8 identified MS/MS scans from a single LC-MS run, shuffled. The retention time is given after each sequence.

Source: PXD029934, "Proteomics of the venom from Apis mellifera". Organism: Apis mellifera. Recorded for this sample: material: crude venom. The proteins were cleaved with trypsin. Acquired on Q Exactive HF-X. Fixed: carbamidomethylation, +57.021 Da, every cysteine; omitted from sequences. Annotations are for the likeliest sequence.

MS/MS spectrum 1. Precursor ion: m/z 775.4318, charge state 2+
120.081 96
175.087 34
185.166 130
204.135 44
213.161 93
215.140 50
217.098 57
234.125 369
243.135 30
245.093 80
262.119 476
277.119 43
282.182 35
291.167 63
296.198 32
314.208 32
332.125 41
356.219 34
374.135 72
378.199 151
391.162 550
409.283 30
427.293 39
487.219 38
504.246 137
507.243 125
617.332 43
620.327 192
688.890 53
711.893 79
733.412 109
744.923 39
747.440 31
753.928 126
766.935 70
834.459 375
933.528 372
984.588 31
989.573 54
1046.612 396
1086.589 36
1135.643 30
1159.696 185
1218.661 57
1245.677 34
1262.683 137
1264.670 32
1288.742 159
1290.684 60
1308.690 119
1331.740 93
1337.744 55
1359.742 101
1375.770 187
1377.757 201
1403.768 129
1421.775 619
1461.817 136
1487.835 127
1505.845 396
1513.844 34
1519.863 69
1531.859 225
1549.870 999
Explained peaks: 204.14 y2, 291.17 y3, 378.20 y4, 507.24 y5, 620.33 y6, 733.41 y7, 834.46 y8, 933.53 y9, 1046.61 y10, 1159.70 y11, 1288.74 y12, 262.12 b2, 391.16 b3, 504.25 b4, 617.33 b5, 245.09 b2-NH3, 374.14 b3-NH3, 487.22 b4-NH3, 234.13 a2, 185.17 LV-CO internal, 213.16 LV internal, 215.14 TI internal, 243.14 EI internal, 277.12 FE internal, 296.20 LVT-H2O internal, 314.21 LVT internal, 356.22 EIL internal, 427.29 ILVT internal, 120.08 immonium F
Candidates, best first:
1) NFEILVTILESSGK (near certain, 99%)
RT: 121.0 min

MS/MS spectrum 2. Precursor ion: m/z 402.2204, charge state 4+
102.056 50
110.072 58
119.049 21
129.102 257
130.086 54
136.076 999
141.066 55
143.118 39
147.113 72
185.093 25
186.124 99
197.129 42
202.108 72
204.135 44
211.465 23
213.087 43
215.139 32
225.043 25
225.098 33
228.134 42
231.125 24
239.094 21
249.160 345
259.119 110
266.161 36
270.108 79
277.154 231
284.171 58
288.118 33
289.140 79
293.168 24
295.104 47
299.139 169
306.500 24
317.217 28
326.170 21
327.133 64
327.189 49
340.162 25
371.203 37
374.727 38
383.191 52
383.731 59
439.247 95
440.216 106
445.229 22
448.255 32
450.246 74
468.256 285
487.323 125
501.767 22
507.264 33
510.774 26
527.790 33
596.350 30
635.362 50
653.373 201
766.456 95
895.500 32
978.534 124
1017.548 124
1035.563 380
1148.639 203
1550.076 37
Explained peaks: 147.11 y1, 284.17 y2, 371.20 y3, 468.26 y4, 596.35 y5, 653.37 y6, 327.19 y6++, 766.46 y7, 383.73 y7++, 895.50 y8, 448.26 y8++, 277.15 b2, 440.22 b3, 129.10 y1-H2O, 130.09 y1-NH3, 266.16 y2-H2O, 450.25 y4-H2O, 635.36 y6-H2O, 374.73 y7-H2O++, 439.25 y8-H2O++, 978.53 y9-H2O, 1035.56 y10-H2O, 1148.64 y11-H2O, 249.16 a2, 185.09 PS internal, 186.12 GK internal, 225.10 SH internal, 270.11 GTE-H2O internal, 288.12 GTE internal, 299.14 YY-CO internal, 327.13 YY internal, 102.06 immonium E, 110.07 immonium H, 136.08 immonium Y
Candidates, best first:
1) LYYLGTELGKPSHK (near certain, 99%)
RT: 40.4 min

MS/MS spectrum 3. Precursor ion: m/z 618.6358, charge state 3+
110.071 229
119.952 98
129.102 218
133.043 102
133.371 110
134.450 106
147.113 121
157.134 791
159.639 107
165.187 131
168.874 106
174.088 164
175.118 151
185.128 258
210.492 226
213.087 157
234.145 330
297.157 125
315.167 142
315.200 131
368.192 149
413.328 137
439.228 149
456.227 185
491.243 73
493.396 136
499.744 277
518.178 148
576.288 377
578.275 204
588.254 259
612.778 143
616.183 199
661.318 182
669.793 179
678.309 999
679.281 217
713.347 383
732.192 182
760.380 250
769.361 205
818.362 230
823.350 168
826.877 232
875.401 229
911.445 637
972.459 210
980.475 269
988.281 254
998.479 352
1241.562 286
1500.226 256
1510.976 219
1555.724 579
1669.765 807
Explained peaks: 175.12 y1, 439.23 y3, 576.29 y4, 713.35 y5, 911.45 y7, 456.23 y7++, 998.48 y8, 499.74 y8++, 1241.56 y10, 678.31 y11++, 1555.72 y13, 1669.77 y14, 185.13 b2, 980.48 y8-H2O, 612.78 y10-NH3++, 669.79 y11-NH3++, 769.36 y13-H2O++, 826.88 y14-NH3++, 368.19 b4-H2O, 157.13 a2, 297.16 LNS-H2O internal, 315.17 LNS internal, 110.07 immonium H
Candidates, best first:
1) ALNSLNQDSPTHHTYR (near certain, 99%)
RT: 17.7 min

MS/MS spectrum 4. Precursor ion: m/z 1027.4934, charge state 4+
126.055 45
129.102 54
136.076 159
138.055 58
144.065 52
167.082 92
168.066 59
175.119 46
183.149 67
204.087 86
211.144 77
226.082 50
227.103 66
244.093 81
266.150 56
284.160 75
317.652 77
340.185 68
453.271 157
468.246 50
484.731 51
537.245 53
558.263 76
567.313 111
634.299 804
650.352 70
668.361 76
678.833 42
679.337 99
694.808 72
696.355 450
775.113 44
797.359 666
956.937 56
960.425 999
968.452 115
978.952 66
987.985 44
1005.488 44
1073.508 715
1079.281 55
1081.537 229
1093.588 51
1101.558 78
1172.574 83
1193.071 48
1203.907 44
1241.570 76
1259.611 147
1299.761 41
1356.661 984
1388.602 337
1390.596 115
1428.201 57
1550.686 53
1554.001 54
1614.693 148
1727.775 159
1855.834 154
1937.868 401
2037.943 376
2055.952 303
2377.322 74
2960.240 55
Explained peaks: 175.12 y1, 537.25 y4, 634.30 y5, 317.65 y5++, 797.36 y6, 960.43 y7, 1073.51 y8, 1172.57 y9, 1259.61 y10, 1356.66 y11, 678.83 y11++, 558.26 b5, 968.45 b9, 484.73 b9++, 1081.54 b10, 1241.57 b11, 1388.60 b12, 694.81 b12++, 1614.69 b14, 1727.78 b15, 1855.83 b16, 978.95 b17++, 2055.95 b18, 2037.94 b18-H2O, 183.15 PL-CO internal, 211.14 PL internal, 226.08 EN-H2O internal, 227.10 PE internal, 244.09 EN internal, 266.15 PSV-H2O internal, 284.16 PSV internal, 340.19 PEL internal, 453.27 PLLE internal, 468.25 PELQ internal, 567.31 PLLEN internal, 668.36 PELQTV internal, 696.36 PLLENE internal, 136.08 immonium Y
Candidates, best first:
1) SNAERPNQALCM(+15.99)PELQTVPLLENEPSVIYYPTCTR (near certain, 99%)
RT: 111.4 min

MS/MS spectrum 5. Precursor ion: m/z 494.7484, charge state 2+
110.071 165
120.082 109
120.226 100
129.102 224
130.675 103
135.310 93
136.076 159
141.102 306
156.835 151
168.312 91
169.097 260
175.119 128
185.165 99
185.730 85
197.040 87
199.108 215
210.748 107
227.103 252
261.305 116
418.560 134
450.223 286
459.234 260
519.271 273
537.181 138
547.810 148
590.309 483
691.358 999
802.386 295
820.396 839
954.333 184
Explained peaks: 175.12 y1, 519.27 y4, 590.31 y5, 691.36 y6, 820.40 y7, 459.23 y8++, 169.10 b2, 802.39 y7-H2O, 450.22 y8-H2O++, 141.10 a2, 199.11 PE-CO internal, 227.10 PE internal
Candidates, best first:
1) APETALCAR (near certain, 99%)
RT: 40.7 min

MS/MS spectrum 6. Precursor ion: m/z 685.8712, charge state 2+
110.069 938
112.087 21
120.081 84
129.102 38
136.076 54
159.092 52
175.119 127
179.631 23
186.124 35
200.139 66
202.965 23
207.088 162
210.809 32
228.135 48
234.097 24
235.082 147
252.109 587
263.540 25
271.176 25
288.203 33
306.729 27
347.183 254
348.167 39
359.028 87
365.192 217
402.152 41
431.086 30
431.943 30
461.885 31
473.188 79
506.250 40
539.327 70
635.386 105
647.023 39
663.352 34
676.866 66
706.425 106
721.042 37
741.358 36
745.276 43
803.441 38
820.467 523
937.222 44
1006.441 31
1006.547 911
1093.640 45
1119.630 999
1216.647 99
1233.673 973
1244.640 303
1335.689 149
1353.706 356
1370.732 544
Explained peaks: 175.12 y1, 288.20 y2, 635.39 y5, 706.43 y6, 820.47 y7, 1006.55 y8, 1119.63 y9, 1233.67 y10, 252.11 b2, 365.19 b3, 271.18 y2-NH3, 803.44 y7-NH3, 1216.65 y10-NH3, 234.10 b2-H2O, 235.08 b2-NH3, 347.18 b3-H2O, 348.17 b3-NH3, 676.87 precursor-H2O++, 1370.73 precursor, 200.14 NL-CO internal, 228.14 NL internal, 110.07 immonium H, 112.09 immonium R-NH3, 120.08 immonium F, 159.09 immonium W
Candidates, best first:
1) HNLWNASLFLR (near certain, 99%)
RT: 85.5 min

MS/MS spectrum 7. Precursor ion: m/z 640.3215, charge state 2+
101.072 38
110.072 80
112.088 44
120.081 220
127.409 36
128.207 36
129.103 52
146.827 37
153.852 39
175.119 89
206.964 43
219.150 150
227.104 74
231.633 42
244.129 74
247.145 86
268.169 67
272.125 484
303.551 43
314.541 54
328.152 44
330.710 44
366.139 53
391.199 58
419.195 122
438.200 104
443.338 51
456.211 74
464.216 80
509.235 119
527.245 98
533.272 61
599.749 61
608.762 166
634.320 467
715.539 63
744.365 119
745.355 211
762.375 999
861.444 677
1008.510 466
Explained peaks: 175.12 y1, 533.27 y4, 634.32 y5, 762.38 y6, 861.44 y7, 1008.51 y8, 272.13 b3, 419.20 b4, 744.37 y6-H2O, 745.36 y6-NH3, 244.13 a3, 391.20 a4, 219.15 VF-CO internal, 247.15 VF internal, 101.07 immonium Q, 112.09 immonium R-NH3, 120.08 immonium F
Candidates, best first:
1) GDVFVQTEQTR (near certain, 99%)
RT: 30.0 min

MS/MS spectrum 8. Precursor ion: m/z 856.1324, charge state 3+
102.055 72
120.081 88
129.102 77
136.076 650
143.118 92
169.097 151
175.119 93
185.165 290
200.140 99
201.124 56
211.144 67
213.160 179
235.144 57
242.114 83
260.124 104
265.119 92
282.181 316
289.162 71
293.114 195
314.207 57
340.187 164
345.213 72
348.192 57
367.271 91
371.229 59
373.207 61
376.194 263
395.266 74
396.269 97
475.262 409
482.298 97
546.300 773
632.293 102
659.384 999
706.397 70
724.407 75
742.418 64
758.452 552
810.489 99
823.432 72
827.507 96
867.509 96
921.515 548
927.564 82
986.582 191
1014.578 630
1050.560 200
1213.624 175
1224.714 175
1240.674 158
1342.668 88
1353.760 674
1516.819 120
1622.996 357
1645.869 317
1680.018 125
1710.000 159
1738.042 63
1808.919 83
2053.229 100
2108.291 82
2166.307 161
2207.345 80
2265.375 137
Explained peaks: 175.12 y1, 289.16 y2, 376.19 y3, 475.26 y4, 546.30 y5, 659.38 y6, 758.45 y7, 921.52 y8, 1050.56 y9, 1213.62 y10, 1342.67 y11, 201.12 b2, 348.19 b3, 810.49 b7, 867.51 b8, 1014.58 b9, 1224.71 b11, 1353.76 b12, 1516.82 b13, 1645.87 b14, 823.43 b14++, 1808.92 b15, 986.58 a9, 185.17 LV-CO internal, 211.14 PL internal, 213.16 LV internal, 265.12 EY-CO internal, 293.11 EY internal, 340.19 PLE internal, 371.23 LAVS internal, 632.29 PLEYE internal, 102.06 immonium E, 120.08 immonium F, 136.08 immonium Y
Candidates, best first:
1) ISFILVHGFPLEYEYVLAVSNR (near certain, 99%)
RT: 119.8 min